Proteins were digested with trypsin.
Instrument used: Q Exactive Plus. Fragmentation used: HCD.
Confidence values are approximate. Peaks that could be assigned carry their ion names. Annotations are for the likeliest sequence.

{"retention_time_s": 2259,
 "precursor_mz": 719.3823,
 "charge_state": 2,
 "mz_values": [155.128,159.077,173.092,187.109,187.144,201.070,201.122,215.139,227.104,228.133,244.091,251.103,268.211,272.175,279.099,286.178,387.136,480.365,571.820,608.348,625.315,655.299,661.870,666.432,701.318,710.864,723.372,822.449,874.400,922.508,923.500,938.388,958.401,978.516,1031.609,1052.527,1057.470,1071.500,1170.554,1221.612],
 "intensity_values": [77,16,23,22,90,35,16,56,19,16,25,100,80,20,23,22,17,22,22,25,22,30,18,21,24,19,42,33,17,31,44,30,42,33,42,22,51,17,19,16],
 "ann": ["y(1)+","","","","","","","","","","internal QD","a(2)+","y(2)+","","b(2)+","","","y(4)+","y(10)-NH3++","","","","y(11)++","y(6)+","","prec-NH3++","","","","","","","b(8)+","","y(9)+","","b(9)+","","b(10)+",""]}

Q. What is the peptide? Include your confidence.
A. DYQDNK[+8.0142]ADVILK[+8.0142]
Confidence: 0.99
Other contenders: none